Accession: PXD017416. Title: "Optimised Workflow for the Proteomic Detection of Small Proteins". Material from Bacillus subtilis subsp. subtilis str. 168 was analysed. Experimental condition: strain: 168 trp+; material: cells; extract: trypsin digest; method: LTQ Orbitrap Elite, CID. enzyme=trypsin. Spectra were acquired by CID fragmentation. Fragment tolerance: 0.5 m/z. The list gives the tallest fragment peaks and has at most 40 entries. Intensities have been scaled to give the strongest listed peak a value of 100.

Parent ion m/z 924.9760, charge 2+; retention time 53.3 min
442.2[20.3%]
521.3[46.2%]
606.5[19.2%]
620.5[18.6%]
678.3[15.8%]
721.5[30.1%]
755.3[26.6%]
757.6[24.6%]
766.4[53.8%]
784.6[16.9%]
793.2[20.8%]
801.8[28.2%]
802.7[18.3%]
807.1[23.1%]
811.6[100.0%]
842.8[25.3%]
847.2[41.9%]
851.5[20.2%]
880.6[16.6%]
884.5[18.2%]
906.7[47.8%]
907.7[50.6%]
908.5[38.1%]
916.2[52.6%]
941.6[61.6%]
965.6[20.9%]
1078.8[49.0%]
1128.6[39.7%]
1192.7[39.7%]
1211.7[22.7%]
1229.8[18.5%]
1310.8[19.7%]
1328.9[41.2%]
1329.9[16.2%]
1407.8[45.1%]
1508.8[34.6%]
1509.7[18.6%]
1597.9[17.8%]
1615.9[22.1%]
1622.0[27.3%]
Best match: [Carbamidomethyl]-VALTSQNHGYTVSSISK
Confidence: 85%
Alternatives: anything else, probability 15%
PTMs: carbamidomethylation on the N-terminus
Molecular formula: C79H129N23O28
Bonds covered: 12 of 16
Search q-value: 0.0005
Protein: Carbamoyl phosphate synthase pyrimidine-specific small chain (pyrAA, P25993)
Organism: Bacillus subtilis
Neutral mass: 1847.937 Da
Stretches of unproven order: S5-Q6, S13-I15, S16-K17
Peak annotations:
442.2 → b4
521.3 → y5
620.5 → y6
721.5 → y7
755.3 → y14 2+
811.6 → y15 2+
847.2 → y16 2+
884.5 → y8
916.2 → prec-H2O 2+
941.6 → y9
965.6 → b9
1078.8 → y10
1128.6 → b10
1192.7 → y11
1211.7 → b11-H2O
1229.8 → b11
1310.8 → b12-H2O
1328.9 → b12
1329.9 → b12 isotope
1407.8 → y13
1508.8 → y14
1509.7 → y14 isotope
1597.9 → b15-H2O
1615.9 → b15
1622.0 → y15